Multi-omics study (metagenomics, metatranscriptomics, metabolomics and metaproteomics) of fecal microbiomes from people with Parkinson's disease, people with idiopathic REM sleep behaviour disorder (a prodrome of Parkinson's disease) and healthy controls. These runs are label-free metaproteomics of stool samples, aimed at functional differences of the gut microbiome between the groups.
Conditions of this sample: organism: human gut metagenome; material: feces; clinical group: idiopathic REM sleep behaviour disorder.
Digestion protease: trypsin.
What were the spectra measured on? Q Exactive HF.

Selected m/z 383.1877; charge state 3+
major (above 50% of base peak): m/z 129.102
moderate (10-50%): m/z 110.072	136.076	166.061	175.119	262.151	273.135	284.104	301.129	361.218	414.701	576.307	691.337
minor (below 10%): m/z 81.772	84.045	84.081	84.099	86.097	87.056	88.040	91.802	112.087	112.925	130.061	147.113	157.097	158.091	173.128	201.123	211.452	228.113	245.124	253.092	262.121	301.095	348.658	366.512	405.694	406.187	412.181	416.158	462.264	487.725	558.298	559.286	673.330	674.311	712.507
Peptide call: GVYHDNTVSR
Match confidence: 99%
Lower-ranked matches: n/a
Precursor error: -0.4 ppm | Matched intensity: 84% | Measured neutral mass: 1146.541 Da | Residues whose order the peaks leave open: G1-V2
Ions assigned:
N immonium 87.06
D immonium 88.04
H immonium 110.07
R-17 immonium 112.09
a2 129.10
Y immonium 136.08
b2 157.10
y1-17 158.09
int TV-28 173.13
y1 175.12
int TV 201.12
y2-17 245.12
int HD 253.09
y2 262.15
int YH-28 273.14
int YH 301.13
y3 361.22
y7-18^2 405.69
y7-17^2 406.19
y7^2 414.70
int YHD 416.16
y4 462.26
y5-18 558.30
y5-17 559.29
y5 576.31
y6-18 673.33
y6-17 674.31
y6 691.34